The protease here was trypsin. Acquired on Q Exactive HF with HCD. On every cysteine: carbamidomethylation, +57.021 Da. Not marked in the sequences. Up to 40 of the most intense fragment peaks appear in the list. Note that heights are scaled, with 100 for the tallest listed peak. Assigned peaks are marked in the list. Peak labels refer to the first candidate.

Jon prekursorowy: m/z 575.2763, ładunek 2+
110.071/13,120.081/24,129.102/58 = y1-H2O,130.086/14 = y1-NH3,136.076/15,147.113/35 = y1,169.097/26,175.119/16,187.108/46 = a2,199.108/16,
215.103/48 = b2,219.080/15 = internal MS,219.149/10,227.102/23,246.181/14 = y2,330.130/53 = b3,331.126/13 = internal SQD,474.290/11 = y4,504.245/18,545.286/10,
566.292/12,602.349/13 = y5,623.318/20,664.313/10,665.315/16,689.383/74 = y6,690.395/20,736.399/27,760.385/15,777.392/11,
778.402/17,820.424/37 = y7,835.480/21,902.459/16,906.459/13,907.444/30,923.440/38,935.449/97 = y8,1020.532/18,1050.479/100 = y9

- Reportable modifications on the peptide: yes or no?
  None to report.

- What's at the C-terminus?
  K = lysine.

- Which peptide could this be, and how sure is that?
  VDDMSQDIVK 99%

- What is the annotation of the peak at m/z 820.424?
  That's y7 at m/z 820.424, in other words the last 7 residues (MSQDIVK), charge 1+.

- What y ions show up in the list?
  y1, y2, y4, y5, y6, y7, y8 and y9.

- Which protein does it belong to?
  Eukaryotic translation initiation factor 3 subunit H (EIF3H, A0A6A4TEW4), residues 240 to 249; the same sequence is also encoded elsewhere (other genes: 1).

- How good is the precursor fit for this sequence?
  Computed m/z 575.2764, giving -0.3 ppm error.